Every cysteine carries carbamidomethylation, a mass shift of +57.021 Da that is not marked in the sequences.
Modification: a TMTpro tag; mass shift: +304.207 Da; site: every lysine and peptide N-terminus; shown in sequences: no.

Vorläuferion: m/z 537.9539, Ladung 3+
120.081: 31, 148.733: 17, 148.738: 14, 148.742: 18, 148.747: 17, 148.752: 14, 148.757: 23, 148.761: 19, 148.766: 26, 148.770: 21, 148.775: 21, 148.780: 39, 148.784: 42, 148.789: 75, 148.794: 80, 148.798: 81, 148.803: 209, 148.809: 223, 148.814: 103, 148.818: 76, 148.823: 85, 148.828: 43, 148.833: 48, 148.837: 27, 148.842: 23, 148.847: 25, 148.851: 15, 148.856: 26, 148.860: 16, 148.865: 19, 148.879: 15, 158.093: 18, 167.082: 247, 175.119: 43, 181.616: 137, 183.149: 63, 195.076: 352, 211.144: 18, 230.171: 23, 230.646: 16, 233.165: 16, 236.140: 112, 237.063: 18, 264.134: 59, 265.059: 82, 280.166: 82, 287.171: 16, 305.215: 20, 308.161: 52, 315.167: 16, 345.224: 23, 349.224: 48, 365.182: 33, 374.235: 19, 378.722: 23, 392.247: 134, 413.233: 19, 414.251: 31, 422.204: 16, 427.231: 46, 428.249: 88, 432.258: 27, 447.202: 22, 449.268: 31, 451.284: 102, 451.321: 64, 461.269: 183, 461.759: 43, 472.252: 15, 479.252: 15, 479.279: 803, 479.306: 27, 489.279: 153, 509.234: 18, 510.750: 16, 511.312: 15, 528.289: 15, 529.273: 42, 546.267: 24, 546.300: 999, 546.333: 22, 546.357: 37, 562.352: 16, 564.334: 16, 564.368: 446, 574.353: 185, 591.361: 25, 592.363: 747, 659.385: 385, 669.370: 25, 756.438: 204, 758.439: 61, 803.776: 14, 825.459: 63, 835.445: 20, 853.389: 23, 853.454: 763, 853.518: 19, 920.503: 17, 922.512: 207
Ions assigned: 175.119 (y1 +R), 345.224 (y3 +LG), 432.258 (y4 +S), 489.279 (y5 +G), 546.300 (y6 +G), 659.385 (y7 +I), 756.438 (y8 +P), 378.722 (y8++), 510.750 (y10++ +PS[Phospho]), 392.247 (b1 +S), 479.279 (b2 +S), 592.363 (b3 +I), 158.093 (y1-NH3), 414.251 (y4-H2O), 472.252 (y5-NH3), 236.140 (y5-H2O++), 528.289 (y6-H2O), 529.273 (y6-NH3), 825.459 (y9-H3PO4), 413.233 (y9-H3PO4++), 922.512 (y10-H3PO4), 461.759 (y10-H3PO4++), 461.269 (b2-H2O), 574.353 (b3-H2O), 758.439 (b5-H3PO4), 451.284 (a2), 564.368 (a3), 183.149 (int(IP-CO)), 211.144 (int(IP)), 237.063 (int(PS[Phospho]-CO)), 265.059 (int(PS[Phospho])), 315.167 (int(IGGS)), 305.215 (cleaved tag)
Candidate: SSIPS[Phospho]PIGGSLGR - almost certain
Mods: phosphorylation on S5 | Formula: C60[13C]7H116N17[15N]2O24P | Theoretical neutral mass: 1610.8354 Da | Error: +2.8 ppm | Share of listed intensity explained: 57% | Cleavages seen: 10 of 12 | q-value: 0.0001 | Protein match: Transcription factor SOX-6 (Sox6, P40645) | Organism: Mus musculus | Residues whose order the peaks leave open: P4-S5, L11-G12

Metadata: The sample is from Mus musculus. Sample details: strain: C57BL/6J; material: substantia nigra; extract: phosphopeptide enrichment (Fe-NTA); method: TMTpro multiplex, Orbitrap LC-MS/MS; mixed conditions: alpha-synuclein monomer or preformed fibril injection, normoxia (21% oxygen) or hypoxia (11% oxygen). The protein sample was treated with trypsin for digestion. How were the ions fragmented? By HCD.